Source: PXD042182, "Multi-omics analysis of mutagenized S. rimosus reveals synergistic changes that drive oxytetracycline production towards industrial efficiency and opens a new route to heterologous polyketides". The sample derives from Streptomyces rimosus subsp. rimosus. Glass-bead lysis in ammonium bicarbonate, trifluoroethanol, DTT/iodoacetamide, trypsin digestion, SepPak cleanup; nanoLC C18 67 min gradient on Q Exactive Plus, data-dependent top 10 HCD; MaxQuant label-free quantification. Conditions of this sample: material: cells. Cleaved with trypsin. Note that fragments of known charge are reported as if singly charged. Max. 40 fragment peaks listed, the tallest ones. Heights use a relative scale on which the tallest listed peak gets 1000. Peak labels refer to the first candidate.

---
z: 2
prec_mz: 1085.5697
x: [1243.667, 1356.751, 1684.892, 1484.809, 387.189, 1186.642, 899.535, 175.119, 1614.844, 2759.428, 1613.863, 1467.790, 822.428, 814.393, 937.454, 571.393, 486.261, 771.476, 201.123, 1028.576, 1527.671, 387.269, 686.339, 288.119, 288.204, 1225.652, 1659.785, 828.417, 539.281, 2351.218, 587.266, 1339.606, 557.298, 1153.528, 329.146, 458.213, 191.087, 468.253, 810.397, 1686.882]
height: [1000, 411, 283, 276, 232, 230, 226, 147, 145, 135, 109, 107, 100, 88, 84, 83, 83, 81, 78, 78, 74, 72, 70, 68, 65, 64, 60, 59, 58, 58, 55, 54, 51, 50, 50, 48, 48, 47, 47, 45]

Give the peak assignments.
175.119 is y1 | 288.204 is y2 | 387.269 is y3 | 571.393 is y5 | 771.476 is y7 | 899.535 is y9 | 1028.576 is y10 | 1186.642 is y12 | 1243.667 is y13 | 1356.751 is y14 | 1484.809 is y15 | 1613.863 is y16 | 1684.892 is y17 | 201.123 is b2 | 387.189 is b4 | 486.261 is b5 | 557.298 is b6 | 686.339 is b7 | 814.393 is b8 | 1225.652 is y13-H2O | 1467.790 is y15-NH3 | 468.253 is b5-H2O | 539.281 is b6-H2O | 288.119 is internal TAD | 329.146 is internal AEQ

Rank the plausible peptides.
#1 VTADVAEQLGTGEGAAEALVLR: 99%

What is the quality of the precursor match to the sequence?
The error is -1.3 ppm relative to the theoretical m/z of 1085.5711.

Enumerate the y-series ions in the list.
y1, y2, y3, y5, y7, y9, y10, y12, y13, y14, y15, y16 and y17.